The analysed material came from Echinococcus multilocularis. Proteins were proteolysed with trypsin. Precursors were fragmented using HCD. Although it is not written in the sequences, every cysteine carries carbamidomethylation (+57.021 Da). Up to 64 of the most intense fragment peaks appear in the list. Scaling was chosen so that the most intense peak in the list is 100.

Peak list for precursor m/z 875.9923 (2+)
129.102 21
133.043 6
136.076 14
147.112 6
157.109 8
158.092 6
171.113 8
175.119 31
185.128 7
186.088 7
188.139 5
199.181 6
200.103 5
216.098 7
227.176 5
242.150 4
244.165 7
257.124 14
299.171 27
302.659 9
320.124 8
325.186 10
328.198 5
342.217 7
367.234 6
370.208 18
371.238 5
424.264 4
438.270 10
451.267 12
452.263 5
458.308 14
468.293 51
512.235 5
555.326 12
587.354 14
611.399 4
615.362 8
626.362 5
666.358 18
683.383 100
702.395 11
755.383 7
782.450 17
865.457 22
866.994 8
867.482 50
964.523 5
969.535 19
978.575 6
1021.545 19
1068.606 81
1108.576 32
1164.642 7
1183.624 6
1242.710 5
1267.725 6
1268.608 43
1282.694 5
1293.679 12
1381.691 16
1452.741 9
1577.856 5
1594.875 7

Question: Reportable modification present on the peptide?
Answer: Modifications to report: none.

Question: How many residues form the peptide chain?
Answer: 17 residues long.

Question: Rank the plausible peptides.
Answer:
1. RAGAIVDVPVGEELLGR | 99%

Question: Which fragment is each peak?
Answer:
157.109: y1-H2O
158.092: y1-NH3
171.113: internal LG
175.119: y1
185.128: internal AI
199.181: internal LL-CO
200.103: internal AGA
227.176: internal LL
242.150: internal GAI
328.198: y3-NH3
452.263: b5-NH3
458.308: y4
512.235: internal PVGEE
587.354: y5
666.358: b7-NH3
683.383: b7
782.450: b8
866.994: precursor-H2O++
867.482: precursor-NH3++
969.535: y9
978.575: b10
1068.606: y10
1164.642: b12
1183.624: y11
1282.694: y12
1293.679: b13
1577.856: y16-NH3
1594.875: y16